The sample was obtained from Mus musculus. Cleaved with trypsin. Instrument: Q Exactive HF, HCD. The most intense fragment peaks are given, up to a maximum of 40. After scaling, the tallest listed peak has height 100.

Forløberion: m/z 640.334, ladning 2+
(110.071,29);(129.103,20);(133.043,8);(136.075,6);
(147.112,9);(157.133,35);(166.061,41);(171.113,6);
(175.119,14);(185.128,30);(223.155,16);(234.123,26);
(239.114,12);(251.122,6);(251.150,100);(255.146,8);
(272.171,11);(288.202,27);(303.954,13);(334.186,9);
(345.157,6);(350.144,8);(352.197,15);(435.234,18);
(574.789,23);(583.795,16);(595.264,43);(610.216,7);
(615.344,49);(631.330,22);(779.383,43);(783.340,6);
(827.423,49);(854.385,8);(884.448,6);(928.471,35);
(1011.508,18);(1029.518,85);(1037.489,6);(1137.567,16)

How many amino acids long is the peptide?
The peptide has 11 residues.

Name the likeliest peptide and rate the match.
IHTTPDTPEIR
Certainty: firm

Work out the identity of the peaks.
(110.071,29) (immonium H);(129.103,20) (unknown);(133.043,8) (unknown);(136.075,6) (unknown);
(147.112,9) (unknown);(157.133,35) (unknown);(166.061,41) (unknown);(171.113,6) (unknown);
(175.119,14) (y1);(185.128,30) (unknown);(223.155,16) (a2);(234.123,26) (unknown);
(239.114,12) (internal HT);(251.122,6) (unknown);(251.150,100) (b2);(255.146,8) (unknown);
(272.171,11) (unknown);(288.202,27) (y2);(303.954,13) (unknown);(334.186,9) (b3-H2O);
(345.157,6) (unknown);(350.144,8) (unknown);(352.197,15) (b3);(435.234,18) (b4-H2O);
(574.789,23) (y10-H2O 2+);(583.795,16) (y10 2+);(595.264,43) (unknown);(610.216,7) (unknown);
(615.344,49) (y5);(631.330,22) (prec-H2O 2+);(779.383,43) (unknown);(783.340,6) (unknown);
(827.423,49) (y7);(854.385,8) (unknown);(884.448,6) (unknown);(928.471,35) (y8);
(1011.508,18) (y9-H2O);(1029.518,85) (y9);(1037.489,6) (unknown);(1137.567,16) (unknown)

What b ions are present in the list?
b2 and b3.

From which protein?
Nebulin (Neb, A0A571BF58), residues 5756 to 5766.